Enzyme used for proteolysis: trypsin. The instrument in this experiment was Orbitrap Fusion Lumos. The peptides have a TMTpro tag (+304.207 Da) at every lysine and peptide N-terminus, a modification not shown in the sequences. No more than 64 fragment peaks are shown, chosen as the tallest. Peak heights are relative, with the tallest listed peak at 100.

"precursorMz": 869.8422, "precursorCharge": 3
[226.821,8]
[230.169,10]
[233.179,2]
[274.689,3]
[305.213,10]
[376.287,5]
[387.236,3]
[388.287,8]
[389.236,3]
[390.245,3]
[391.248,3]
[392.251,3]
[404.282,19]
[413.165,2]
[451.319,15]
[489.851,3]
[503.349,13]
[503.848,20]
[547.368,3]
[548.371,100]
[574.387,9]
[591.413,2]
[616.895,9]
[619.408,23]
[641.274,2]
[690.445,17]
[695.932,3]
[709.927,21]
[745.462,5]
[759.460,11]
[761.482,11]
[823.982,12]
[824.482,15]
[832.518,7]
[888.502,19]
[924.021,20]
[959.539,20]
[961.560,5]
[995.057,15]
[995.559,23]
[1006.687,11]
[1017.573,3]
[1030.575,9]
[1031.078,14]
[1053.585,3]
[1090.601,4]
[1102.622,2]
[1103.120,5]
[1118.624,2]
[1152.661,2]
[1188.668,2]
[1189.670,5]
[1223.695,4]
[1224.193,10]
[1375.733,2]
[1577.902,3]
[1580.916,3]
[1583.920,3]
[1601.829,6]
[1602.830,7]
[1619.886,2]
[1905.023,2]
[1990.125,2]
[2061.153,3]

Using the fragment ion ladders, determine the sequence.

Neutral mass 2606.505 Da (precursor m/z 869.8422, 3+).

y series, read from the C-terminus, starting from water plus a proton (19.018):
y1 451.319: +432.301 = K(+304.21)
y2 548.371: +97.052 = P
y3 619.408: +71.037 = A
y4 690.445: +71.037 = A
y5 761.482: +71.037 = A
y6 832.518: +71.036 = A
y7 961.560: +129.042 = E
y8 1090.601: +129.041 = E
y9 1189.670: +99.069 = V
y? 1375.733: +186.063 = a gap consistent with W, or A + D, or E + G
y? 1601.829: +226.096 = a gap consistent with E + P
From the final y ion to the full peptide (MH+): 1005.68 = a gap (residues unknown)

Stepping through the b ions from the N-terminus, beginning from a proton (1.007):
b1 404.282: +403.275 = V with the terminal +304.21
b2 503.349: +99.067 = V
b3 574.387: +71.038 = A
b4 1006.687: +432.300 = K(+304.21)

From these steps alone: VVAK[gap 226.096][gap 186.063]VEEAAAAPK.

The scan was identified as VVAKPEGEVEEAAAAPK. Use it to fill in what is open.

Gap 226.096 -> PE (226.095)
Gap 186.063 -> GE (186.064)
The whole peptide comes to 2606.510 Da, against 2606.505 measured.

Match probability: 99%
Ion assignments:
- y2(2+), 274.689
- tag ion, 305.213
- a1, 376.287
- b1, 404.282
- PEGE internal, 413.165
- y1, 451.319
- b2, 503.349
- b4(2+), 503.848
- y2, 548.371
- b3, 574.387
- b6(2+), 616.895
- y3, 619.408
- PEGEVE internal, 641.274
- y4, 690.445
- b8(2+), 709.927
- b9(2+), 759.460
- y5, 761.482
- b10(2+), 823.982
- b10(2+) isotope, 824.482
- y6, 832.518
- b11(2+), 888.502
- b12(2+), 924.021
- b13(2+), 959.539
- y7, 961.560
- b14(2+), 995.057
- b14(2+) isotope, 995.559
- b4, 1006.687
- y14(2+), 1017.573
- b15(2+), 1030.575
- b15(2+) isotope, 1031.078
- y8, 1090.601
- y16(2+), 1102.622
- y16(2+) isotope, 1103.120
- y9, 1189.670
- y11, 1375.733
- y13, 1601.829
- y13 isotope, 1602.830